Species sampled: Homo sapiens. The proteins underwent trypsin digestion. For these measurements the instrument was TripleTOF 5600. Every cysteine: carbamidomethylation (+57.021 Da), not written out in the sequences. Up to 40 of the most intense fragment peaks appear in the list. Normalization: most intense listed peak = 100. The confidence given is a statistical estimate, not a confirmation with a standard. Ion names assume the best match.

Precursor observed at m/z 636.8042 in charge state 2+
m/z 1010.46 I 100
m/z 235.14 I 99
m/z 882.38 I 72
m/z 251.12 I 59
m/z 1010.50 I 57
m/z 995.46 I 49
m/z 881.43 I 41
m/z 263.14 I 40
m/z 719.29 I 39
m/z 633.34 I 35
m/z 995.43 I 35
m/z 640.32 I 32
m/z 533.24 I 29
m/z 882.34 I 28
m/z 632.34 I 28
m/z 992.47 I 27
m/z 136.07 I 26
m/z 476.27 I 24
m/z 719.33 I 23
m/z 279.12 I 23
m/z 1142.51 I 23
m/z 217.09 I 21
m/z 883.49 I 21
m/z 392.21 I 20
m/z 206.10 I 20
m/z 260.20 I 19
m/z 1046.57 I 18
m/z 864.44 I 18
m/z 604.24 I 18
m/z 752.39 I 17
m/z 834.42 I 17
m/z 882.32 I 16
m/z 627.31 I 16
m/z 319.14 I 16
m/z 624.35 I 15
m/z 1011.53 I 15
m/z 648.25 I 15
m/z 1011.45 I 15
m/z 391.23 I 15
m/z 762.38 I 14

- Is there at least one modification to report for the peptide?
  None to report.

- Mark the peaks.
  260.20 y2+ +IK, 476.27 y4+ +SE, 752.39 y6+ +EF, 881.43 y7+ +E, 1010.46 y8+ +E, 263.14 b2+ +YV, 992.47 y8-H2O+, 235.14 a2+, 136.07 Imm-Y

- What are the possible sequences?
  {"YVEEEFSEIK": "secure, 99%"}

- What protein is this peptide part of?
  Monocarboxylate transporter 8 (SLC16A2, P36021), residues 345 to 354.

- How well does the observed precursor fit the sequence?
  We calculate m/z 636.8034, so the error is +1.3 ppm.

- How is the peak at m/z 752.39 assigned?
  m/z 752.39 is identified as y6+, representing the last 6 residues (EFSEIK), charge 1+.

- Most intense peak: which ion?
  m/z 1010.46: y8+, the last 8 residues (EEEFSEIK), charge 1+.